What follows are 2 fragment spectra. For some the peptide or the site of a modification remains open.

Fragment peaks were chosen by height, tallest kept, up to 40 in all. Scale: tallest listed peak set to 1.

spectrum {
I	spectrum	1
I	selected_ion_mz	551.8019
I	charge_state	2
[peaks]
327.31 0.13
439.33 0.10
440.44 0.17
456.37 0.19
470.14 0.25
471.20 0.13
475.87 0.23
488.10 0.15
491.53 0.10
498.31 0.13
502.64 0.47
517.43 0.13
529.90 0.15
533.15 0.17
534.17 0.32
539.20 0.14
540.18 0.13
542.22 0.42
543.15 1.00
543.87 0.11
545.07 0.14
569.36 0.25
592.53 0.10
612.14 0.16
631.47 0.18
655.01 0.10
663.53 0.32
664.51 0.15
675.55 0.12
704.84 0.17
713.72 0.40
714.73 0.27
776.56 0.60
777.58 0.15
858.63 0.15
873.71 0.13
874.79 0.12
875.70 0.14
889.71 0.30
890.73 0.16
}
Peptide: unidentified
Neutral mass: 1101.589 Da

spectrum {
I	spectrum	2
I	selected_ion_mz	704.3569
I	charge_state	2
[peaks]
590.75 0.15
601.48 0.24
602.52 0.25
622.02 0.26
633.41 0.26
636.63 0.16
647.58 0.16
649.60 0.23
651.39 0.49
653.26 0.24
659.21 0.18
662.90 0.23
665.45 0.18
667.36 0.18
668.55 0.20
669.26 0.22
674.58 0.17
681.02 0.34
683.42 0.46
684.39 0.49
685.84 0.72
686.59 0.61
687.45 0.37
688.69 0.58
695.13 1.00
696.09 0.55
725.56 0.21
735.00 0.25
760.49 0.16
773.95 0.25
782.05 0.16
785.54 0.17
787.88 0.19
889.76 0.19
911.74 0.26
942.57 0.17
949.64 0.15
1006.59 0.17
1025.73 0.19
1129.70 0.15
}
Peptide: none found
Neutral mass: 1406.699 Da

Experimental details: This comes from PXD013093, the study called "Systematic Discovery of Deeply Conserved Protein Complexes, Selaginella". The biological material was derived from Selaginella moellendorffii. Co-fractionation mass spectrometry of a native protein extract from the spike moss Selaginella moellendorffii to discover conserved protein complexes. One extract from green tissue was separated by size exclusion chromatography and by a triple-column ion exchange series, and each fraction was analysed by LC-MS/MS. Sample conditions: run type: fraction series; material: green tissue; extract: native protein extract, size exclusion chromatography; fraction: SEC fraction 30. Digest: trypsin. Spectra from Orbitrap Fusion Lumos. Low-resolution MS/MS; allow 0.5 m/z on fragment masses.